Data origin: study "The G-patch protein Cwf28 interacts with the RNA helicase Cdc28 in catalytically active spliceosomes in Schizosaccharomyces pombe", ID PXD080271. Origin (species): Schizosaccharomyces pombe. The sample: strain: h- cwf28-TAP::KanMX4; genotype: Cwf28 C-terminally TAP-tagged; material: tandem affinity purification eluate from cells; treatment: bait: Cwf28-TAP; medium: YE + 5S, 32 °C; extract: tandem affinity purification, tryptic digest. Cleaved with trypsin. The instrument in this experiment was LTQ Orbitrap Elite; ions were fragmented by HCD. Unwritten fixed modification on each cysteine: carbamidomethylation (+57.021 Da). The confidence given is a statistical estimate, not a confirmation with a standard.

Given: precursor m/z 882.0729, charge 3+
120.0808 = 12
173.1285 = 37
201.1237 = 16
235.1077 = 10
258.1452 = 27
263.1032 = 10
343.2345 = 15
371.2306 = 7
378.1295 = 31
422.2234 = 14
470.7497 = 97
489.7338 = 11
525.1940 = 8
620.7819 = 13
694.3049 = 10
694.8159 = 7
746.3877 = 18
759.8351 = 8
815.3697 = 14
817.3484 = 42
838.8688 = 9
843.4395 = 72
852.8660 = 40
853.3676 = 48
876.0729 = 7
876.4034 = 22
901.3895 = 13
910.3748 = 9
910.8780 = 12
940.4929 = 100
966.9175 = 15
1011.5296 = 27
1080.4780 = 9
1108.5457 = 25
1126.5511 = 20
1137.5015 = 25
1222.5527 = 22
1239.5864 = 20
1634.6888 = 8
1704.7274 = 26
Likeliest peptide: SLGINNLLDFDFMDAPPPETLMR and a calcium ion in place of two protons (+37.947 Da), position not fixed by the fragments (prob. 90%)
Source protein: Pre-mRNA-splicing factor ATP-dependent RNA helicase-like protein cdc28 (cdc28, Q10752)
Peaks accounted for:
m/z 120.08: F immonium
m/z 173.13: a2
m/z 201.12: b2
m/z 235.11: int DF-28
m/z 258.15: b3
m/z 263.10: int DF
m/z 343.23: a4
m/z 371.23: b4
m/z 422.22: y7(2+)
m/z 470.75: y8(2+)
m/z 746.39: y6
m/z 815.37: y21(3+)
m/z 843.44: y7
m/z 852.87: y14(2+)
m/z 853.37: y14(2+) 13C
m/z 876.07: p-18(3+)
m/z 876.40: p-17(3+)
m/z 910.37: y15(2+)
m/z 910.88: y15(2+) 13C
m/z 966.92: y16(2+)
m/z 1011.53: y9
m/z 1080.48: y18(2+)
m/z 1108.55: y10-18
m/z 1126.55: y10
m/z 1137.50: y19(2+)
m/z 1222.55: y21(2+)
m/z 1239.59: y11-18
m/z 1704.73: b15